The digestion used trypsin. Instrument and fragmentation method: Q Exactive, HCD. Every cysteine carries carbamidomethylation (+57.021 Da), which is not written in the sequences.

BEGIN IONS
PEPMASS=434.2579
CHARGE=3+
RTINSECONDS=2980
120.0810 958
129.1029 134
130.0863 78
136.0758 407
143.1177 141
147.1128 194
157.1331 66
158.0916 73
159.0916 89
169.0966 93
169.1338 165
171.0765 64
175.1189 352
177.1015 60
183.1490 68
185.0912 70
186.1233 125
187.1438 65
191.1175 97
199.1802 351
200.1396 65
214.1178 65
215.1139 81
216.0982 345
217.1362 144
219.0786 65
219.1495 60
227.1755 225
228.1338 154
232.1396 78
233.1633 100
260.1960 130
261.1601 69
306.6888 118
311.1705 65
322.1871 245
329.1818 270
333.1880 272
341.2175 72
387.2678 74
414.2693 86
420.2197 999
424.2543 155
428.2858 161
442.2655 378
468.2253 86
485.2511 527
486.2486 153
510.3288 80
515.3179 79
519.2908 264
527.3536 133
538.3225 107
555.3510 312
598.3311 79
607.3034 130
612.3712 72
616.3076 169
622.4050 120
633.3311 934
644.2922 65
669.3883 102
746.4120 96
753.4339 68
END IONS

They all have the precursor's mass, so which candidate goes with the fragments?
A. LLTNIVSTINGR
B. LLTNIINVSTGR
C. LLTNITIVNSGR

B

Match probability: 99%
Assignments:
mz,ion
158.0916,y1-NH3
175.1189,y1
186.1233,internal NV-CO
199.1802,a2
200.1396,internal NI-CO
214.1178,internal NV
215.1139,y2-NH3
216.0982,internal TN
227.1755,b2
228.1338,internal NI
232.1396,y2
311.1705,internal LTN-H2O
329.1818,internal LTN
333.1880,y3
341.2175,internal NII
414.2693,a4
420.2197,y4
424.2543,b4-H2O
442.2655,b4
519.2908,y5
527.3536,a5
538.3225,b5-NH3
555.3510,b5
616.3076,y6-NH3
633.3311,y6
746.4120,y7